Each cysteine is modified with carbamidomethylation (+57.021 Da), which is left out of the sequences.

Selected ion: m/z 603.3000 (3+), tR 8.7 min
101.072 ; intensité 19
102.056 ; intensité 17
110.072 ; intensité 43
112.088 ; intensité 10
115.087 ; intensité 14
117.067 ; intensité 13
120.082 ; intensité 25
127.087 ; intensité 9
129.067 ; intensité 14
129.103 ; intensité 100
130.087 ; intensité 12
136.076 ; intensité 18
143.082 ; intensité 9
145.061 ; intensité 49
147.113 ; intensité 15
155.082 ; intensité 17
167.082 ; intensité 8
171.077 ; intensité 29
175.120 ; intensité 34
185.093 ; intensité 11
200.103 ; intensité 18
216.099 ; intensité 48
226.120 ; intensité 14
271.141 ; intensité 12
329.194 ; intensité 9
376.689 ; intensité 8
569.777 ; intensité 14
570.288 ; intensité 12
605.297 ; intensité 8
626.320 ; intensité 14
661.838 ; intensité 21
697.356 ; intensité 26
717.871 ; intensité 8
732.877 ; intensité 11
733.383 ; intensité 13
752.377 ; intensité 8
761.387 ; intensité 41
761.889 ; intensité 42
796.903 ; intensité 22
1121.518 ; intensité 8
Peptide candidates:
#1 SGAAGAAALSSASSETGTRR: 0.90
Precursor error: -2.1 ppm
Bond coverage: 9 of 19
Protein: Scaffold attachment factor B1 (SAFB, Q15424)
Protein positions: 11-30
Organism: Homo sapiens
Residues whose order the peaks leave open: S1-G2, S10-R19
Peaks accounted for:
102.06	imm(E)
112.09	imm(R-NH3)
117.07	a2
145.06	b2
175.12	y1
200.10	int(GAA)
216.10	b3
271.14	int(AAGA)
569.78	y11++
626.32	y12++
661.84	y13++
697.36	y14++
732.88	y15++
733.38	y15++ isotope
752.38	y16-H2O++
761.39	y16++
761.89	y16++ isotope
796.90	y17++
1121.52	y11-NH3

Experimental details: Sample species: Homo sapiens. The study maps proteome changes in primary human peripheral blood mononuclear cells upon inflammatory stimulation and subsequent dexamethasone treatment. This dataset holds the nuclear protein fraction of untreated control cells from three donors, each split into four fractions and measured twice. Experimental condition: material: peripheral blood mononuclear cells; treatment: untreated control; extract: nuclear proteins; method: Q Exactive LC-MS/MS. The fragmentation method was HCD.